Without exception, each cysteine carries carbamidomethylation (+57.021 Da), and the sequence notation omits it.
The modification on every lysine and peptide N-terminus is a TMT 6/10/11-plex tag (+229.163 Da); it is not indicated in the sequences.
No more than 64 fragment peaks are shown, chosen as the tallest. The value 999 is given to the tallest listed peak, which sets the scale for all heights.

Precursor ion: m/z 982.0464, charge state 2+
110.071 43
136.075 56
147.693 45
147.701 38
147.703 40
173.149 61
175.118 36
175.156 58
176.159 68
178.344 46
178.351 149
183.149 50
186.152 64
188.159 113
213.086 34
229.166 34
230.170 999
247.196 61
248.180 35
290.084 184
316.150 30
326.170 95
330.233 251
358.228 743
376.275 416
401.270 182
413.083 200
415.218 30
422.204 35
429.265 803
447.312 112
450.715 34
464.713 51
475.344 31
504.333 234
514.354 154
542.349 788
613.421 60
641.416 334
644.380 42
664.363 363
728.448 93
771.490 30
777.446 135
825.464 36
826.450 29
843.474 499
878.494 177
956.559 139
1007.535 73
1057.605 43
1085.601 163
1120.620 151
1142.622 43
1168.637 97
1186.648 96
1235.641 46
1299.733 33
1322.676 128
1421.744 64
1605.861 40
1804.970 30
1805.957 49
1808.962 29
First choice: QALVSDLETICGAK, 99%
Mods: only the fixed ones
Calculated mass: 1962.0862 Da
Error: -4.0 ppm
Backbone bonds with an ion: 13 of 13
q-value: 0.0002
Protein match: Tripartite motif-containing protein 3 (TRIM3, O75382)
Residues: 217-230
Taxon: Homo sapiens
Annotation:
intact tag	230.170
SDL internal	316.150
a1+	330.233
b1+	358.228
y1+	376.275
a2+	401.270
LVSD internal	415.218
b2+	429.265
y2+	447.312
y3+	504.333
a3+	514.354
b3+	542.349
a4+	613.421
b4+	641.416
y4+	664.363
b5+	728.448
y5+	777.446
b6-H2O+	825.464
b6-NH3+	826.450
b6+	843.474
y6+	878.494
b7+	956.559
y7+	1007.535
a8+	1057.605
b8+	1085.601
y8+	1120.620
b9-H2O+	1168.637
b9+	1186.648
y9+	1235.641
b10+	1299.733
y10+	1322.676
y11+	1421.744
y13+	1605.861

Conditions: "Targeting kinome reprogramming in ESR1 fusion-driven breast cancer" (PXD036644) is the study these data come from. The study's record names Homo sapiens and Mus musculus. Experimental condition: material: patient-derived xenograft tumor; clinical group: ER-positive breast cancer; fraction: 04. Enzyme: trypsin. Note that the data were acquired on LTQ Orbitrap with HCD fragmentation.